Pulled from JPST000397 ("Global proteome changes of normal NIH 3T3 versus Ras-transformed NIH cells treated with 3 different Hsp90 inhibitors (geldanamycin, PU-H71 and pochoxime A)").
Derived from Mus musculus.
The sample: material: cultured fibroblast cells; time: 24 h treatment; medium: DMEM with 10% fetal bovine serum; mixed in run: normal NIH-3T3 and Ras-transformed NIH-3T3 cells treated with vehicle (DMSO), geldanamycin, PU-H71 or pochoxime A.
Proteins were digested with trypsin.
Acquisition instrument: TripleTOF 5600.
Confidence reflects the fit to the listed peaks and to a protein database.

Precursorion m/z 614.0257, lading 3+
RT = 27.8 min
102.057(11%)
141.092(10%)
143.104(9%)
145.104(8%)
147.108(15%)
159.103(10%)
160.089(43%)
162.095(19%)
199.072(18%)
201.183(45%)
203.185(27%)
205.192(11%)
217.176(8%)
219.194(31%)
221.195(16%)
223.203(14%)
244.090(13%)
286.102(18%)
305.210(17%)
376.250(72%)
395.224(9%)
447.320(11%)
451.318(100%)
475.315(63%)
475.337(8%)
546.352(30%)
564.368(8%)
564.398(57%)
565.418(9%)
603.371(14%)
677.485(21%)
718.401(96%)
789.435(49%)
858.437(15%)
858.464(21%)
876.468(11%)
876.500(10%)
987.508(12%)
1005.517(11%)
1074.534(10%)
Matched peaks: y1 451.318 | y2 564.398 | y3 677.485 | b1 376.250 | b2 475.315 | b3 546.352 | b4 603.371 | b5 718.401 | b6 789.435 | b7 876.468 | b8 1005.517 | b7-H2O 858.464 | b8-H2O 987.508 | b9-H2O 1074.534 | a2 447.320 | int. AGD 244.090 | whole tag 305.210
Best hit: (itraq8)-AVAGDASESALLK(itraq8)
Confidence: 99%
PTMs: an iTRAQ 8-plex tag on the N-terminus and an iTRAQ 8-plex tag on K13 | Precursor mass error: -0.6 ppm | Organism: Mus musculus